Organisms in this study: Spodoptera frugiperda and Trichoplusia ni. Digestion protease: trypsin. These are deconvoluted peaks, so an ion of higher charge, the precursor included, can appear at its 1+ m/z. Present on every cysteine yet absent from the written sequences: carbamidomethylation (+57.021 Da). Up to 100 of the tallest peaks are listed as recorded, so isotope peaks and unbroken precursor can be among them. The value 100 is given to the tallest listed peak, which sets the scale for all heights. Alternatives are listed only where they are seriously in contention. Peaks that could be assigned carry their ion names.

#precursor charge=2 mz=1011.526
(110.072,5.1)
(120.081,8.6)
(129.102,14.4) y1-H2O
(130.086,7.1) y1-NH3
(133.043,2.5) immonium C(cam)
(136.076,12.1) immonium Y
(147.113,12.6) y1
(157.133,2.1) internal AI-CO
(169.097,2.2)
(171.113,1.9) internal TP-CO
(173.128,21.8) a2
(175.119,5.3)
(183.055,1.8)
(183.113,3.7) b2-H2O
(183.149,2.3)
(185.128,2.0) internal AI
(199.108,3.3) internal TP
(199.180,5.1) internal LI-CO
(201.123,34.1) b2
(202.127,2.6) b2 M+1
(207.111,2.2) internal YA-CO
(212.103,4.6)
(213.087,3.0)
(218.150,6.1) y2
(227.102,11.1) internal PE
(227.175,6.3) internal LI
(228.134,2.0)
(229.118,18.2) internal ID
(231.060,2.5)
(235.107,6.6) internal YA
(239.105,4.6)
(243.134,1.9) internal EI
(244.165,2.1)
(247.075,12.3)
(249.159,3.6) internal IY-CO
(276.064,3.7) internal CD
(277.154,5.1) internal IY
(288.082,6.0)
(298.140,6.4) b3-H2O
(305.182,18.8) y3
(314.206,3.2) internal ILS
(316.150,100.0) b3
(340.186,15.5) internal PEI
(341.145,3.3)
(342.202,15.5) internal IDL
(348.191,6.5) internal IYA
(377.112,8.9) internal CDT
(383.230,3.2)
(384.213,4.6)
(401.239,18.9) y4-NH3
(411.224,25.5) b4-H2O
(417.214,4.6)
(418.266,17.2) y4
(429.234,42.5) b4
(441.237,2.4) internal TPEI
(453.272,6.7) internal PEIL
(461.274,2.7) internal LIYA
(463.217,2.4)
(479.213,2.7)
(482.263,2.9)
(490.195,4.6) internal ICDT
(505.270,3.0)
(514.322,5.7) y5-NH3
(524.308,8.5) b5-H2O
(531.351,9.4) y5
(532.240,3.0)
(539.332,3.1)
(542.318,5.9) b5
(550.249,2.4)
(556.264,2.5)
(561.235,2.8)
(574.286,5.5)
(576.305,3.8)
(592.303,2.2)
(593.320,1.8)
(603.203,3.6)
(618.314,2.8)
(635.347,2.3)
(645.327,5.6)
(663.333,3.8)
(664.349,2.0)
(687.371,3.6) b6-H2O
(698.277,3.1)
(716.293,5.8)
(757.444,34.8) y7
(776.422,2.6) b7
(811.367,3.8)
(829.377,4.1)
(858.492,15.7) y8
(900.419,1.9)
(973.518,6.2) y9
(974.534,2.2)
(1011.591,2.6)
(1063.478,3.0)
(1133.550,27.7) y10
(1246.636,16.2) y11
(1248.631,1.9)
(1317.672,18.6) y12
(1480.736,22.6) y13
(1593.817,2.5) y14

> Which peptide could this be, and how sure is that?
SIDLIYAICDTPEILSAK 99%

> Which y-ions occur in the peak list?
y1, y2, y3, y4, y5, y7, y8, y9, y10, y11, y12, y13 and y14.